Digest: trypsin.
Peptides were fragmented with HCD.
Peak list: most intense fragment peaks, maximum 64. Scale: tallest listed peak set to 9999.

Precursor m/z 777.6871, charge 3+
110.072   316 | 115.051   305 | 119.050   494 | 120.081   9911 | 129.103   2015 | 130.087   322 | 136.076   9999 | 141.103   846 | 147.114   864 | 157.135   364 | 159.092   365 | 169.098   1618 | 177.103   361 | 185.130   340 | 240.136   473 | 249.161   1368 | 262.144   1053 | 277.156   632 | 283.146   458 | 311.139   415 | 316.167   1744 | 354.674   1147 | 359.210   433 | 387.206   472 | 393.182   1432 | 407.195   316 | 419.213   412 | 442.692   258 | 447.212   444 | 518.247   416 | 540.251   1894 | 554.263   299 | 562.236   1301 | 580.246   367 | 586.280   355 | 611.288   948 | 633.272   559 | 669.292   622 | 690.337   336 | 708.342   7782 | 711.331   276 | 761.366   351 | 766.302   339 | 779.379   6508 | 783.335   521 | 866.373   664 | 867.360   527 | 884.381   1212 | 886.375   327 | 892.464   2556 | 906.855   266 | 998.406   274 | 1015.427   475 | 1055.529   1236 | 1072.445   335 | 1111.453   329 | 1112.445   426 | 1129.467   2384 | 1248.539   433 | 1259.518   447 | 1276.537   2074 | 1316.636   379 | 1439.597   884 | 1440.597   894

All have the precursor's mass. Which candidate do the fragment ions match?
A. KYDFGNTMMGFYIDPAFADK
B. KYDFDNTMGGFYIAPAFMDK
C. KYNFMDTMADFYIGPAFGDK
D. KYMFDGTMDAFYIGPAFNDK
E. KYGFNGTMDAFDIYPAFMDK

Option B, KYDFDNTMGGFYIAPAFMDK.

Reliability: high, 99%
Fragment matches: 147.114 y1, 262.144 y2, 393.182 y3, 540.251 y4, 611.288 y5, 708.342 y6, 354.674 y6^2, 779.379 y7, 892.464 y8, 1055.529 y9, 1316.636 y12, 407.195 b3, 554.263 b4, 669.292 b5, 783.335 b6, 884.381 b7, 442.692 b7^2, 1015.427 b8, 1072.445 b9, 1129.467 b10, 1276.537 b11, 1439.597 b12, 129.103 y1-18, 130.087 y1-17, 690.337 y6-18, 761.366 y7-18, 766.302 b6-17, 866.373 b7-18, 867.360 b7-17, 998.406 b8-17, 1111.453 b10-18, 1112.445 b10-17, 1259.518 b11-17, 1248.539 a11, 115.051 GG internal, 141.103 AP-28 internal, 157.135 IA-28 internal, 169.098 AP internal, 185.130 IA internal, 240.136 APA internal, 249.161 YI-28 internal, 277.156 YI internal, 283.146 FY-28 internal, 311.139 FY internal, 316.167 PAF internal, 387.206 APAF internal, 447.212 PAFM internal, 562.236 PAFMD internal, 120.081 imm. F, 136.076 imm. Y, 1440.597 b12 M+1